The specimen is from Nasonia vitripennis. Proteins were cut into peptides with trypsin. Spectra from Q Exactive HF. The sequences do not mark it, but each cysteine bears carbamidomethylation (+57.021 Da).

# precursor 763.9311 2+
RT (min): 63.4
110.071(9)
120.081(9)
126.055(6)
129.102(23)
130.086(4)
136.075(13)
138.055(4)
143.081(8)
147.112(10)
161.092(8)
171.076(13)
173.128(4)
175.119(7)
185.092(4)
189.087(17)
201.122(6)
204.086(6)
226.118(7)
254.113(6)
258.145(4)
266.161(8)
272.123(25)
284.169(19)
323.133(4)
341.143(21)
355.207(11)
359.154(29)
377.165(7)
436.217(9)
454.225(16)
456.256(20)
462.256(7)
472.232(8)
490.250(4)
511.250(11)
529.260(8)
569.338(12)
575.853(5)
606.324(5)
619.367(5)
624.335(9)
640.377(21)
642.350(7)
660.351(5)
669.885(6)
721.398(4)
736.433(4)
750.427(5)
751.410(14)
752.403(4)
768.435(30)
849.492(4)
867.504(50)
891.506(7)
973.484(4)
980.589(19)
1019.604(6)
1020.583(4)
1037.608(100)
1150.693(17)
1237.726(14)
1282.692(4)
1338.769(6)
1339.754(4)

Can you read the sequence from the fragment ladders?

Neutral mass 1525.848 Da (precursor m/z 763.9311, 2+).

Beginning at water plus a proton (19.018), read the y ions from the C-terminus:
y1 147.112: +128.094 = K
y2 284.169: +137.057 = H
y3 355.207: +71.038 = A
y4 456.256: +101.049 = T
y5 569.338: +113.082 = L/I
y6 640.377: +71.039 = A
y7 768.435: +128.058 = Q
y8 867.504: +99.069 = V
y9 980.589: +113.085 = L/I
y10 1037.608: +57.019 = G
y11 1150.693: +113.085 = L/I
y12 1237.726: +87.033 = S
y13 1338.769: +101.043 = T
From the final y ion to the full peptide (MH+): 188.09 = tentatively S + T, order unknown

Starting from a proton (1.007), the b series reads from the N-terminus:
b2 189.087: +188.080 = tentatively G + M, or S + T, order unknown
b4 377.165: +188.078 = tentatively G + M, or S + T, order unknown
b5 490.250: +113.085 = L/I
b7 660.351: +170.101 = tentatively A + V, or G + L/I, order unknown

Combined: [188.080 Da]TSLGLVQALTAHK. These steps give only the mass of each gap. Mass does not tell L from I, so L stands for either.

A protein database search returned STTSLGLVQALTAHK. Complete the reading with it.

Gap 188.080 -> ST (188.080)
Calculated mass 1525.846 Da; observed 1525.848 Da.

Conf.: 0.99
Identified fragments: y1+ = 147.11; y2+ = 284.17; y3+ = 355.21; y4+ = 456.26; y5+ = 569.34; y6+ = 640.38; y7+ = 768.44; y8+ = 867.50; y9+ = 980.59; y10+ = 1037.61; y11+ = 1150.69; y11++ = 575.85; y12+ = 1237.73; y12++ = 619.37; y13+ = 1338.77; y13++ = 669.89; b2+ = 189.09; b4+ = 377.17; b5+ = 490.25; b7+ = 660.35; y1-H2O+ = 129.10; y1-NH3+ = 130.09; y2-H2O+ = 266.16; y7-H2O+ = 750.43; y7-NH3+ = 751.41; y8-H2O+ = 849.49; y10-H2O+ = 1019.60; y10-NH3+ = 1020.58; b2-H2O+ = 171.08; b3-H2O+ = 272.12; b4-H2O+ = 359.15; b6-H2O+ = 529.26; b7-H2O+ = 642.35; a2+ = 161.09; a5+ = 462.26; SL-CO internal = 173.13; SL internal = 201.12; SLG internal = 258.15; Imm-H = 110.07